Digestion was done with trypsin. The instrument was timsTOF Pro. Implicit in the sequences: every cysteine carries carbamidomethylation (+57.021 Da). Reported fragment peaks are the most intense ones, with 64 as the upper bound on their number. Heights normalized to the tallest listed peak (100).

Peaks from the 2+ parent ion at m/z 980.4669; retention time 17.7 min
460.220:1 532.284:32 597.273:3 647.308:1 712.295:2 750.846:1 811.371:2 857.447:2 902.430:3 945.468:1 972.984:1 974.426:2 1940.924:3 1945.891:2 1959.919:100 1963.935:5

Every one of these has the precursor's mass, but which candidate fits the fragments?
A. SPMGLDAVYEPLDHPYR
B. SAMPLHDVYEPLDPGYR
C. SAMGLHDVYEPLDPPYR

Answer: C
Matched fragment ions of the b and y series: 0 for A, 0 for B and 9 for C.

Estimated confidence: 0.99
Marked peaks:
b5	460.220
y4	532.284
b6	597.273
y5	647.308
b7	712.295
y12^2+	750.846
b8	811.371
y7	857.447
b9	974.426
parent	1959.919